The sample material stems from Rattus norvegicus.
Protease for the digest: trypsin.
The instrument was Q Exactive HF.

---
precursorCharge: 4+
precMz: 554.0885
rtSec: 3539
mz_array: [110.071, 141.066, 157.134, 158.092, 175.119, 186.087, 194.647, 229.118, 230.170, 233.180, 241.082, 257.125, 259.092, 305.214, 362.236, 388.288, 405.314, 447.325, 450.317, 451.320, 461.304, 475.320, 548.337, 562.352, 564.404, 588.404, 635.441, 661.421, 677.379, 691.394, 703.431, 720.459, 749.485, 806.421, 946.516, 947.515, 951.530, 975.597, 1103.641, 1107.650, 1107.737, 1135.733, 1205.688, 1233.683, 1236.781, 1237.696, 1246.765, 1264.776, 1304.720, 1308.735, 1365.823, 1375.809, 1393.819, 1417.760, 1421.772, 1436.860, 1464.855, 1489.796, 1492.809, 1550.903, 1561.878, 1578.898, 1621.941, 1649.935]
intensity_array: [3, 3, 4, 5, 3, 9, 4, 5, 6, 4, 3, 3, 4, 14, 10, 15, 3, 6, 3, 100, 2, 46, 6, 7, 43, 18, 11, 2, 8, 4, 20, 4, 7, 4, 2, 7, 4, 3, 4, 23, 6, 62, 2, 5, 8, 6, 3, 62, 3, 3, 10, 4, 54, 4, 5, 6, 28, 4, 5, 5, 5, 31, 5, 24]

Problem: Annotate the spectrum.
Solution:
mz,ion
451.32,y1
564.40,y2
635.44,y3
749.49,y4
362.24,b1
475.32,b2
588.40,b3
703.43,b4
1135.73,b5
1264.78,b6
1393.82,b7
1464.86,b8
1578.90,b9
1649.94,b10
1246.77,b6-18
1375.81,b7-18
1561.88,b9-17
447.33,a2
1107.74,a5
1236.78,a6
1365.82,a7
1436.86,a8
1550.90,a9
1621.94,a10
158.09,internal AN-28
186.09,internal AN
229.12,internal LD
241.08,internal EE-18
257.13,internal ANA
259.09,internal EE
548.34,internal DK[TMTpro]
562.35,internal K[TMTpro]E
661.42,internal LDK[TMTpro]
677.38,internal DK[TMTpro]E
691.39,internal K[TMTpro]EE
806.42,internal DK[TMTpro]EE
305.21,intact tag

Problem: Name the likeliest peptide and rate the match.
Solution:
1. [TMTpro]-GILDK[TMTpro]EEANAIK[TMTpro] (confident, 99%)

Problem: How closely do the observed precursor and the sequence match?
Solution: The deviation from the calculated m/z of 554.0885 is 0.0 ppm.

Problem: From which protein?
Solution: Secretogranin-3 (Scg3, P47868), residues 454 to 465.

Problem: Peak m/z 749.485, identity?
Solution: What appears at m/z 749.485 is y4, namely the last 4 residues (NAIK), charge 1+.

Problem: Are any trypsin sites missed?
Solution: 1 left uncut: after K5.